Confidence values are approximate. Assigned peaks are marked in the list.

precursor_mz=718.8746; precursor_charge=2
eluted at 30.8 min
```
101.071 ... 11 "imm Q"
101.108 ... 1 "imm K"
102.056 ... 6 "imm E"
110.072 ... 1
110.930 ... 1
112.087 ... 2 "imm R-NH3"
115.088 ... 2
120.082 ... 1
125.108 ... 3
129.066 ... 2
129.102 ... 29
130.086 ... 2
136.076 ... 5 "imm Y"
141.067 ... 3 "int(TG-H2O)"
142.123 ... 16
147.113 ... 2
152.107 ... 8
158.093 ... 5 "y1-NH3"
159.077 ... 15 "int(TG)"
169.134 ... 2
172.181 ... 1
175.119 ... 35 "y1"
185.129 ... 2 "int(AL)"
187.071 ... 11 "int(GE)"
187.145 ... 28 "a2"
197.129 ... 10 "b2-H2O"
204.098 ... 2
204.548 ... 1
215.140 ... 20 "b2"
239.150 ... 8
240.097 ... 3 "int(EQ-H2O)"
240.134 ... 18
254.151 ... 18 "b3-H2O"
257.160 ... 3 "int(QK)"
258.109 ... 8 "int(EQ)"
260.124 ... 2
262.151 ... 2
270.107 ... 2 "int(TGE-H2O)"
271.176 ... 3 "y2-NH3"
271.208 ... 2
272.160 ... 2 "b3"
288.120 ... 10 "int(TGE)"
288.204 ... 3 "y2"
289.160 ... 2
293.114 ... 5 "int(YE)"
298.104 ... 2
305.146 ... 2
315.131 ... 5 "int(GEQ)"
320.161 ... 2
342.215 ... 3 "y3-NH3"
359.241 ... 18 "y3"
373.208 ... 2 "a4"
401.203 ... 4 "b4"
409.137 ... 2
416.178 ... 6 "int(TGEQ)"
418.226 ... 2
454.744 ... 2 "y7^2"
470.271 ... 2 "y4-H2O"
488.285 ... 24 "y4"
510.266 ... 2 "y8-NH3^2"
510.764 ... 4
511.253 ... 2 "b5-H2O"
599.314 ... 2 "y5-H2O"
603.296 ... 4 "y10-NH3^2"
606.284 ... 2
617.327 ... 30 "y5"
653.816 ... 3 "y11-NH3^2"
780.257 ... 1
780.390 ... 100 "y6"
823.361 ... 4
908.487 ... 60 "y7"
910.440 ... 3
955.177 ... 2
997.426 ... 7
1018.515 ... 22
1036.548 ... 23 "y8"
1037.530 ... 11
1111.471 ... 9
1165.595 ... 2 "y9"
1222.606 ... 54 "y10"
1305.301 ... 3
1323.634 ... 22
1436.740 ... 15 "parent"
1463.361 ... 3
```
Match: LTGEQKYEEALR
Confidence in the match: confident
Precursor mass error: +2.7 ppm
Matched intensity: 73%
Backbone bonds with an ion: 10 of 11
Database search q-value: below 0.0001
Protein: 4Fe-4S ferredoxin-type domain-containing protein (HMPREF9195_02062, A0AA87TFS3)
Residues the ladder does not order: L1-T2

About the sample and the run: The proteins were cleaved with trypsin. Source instrument: Q Exactive.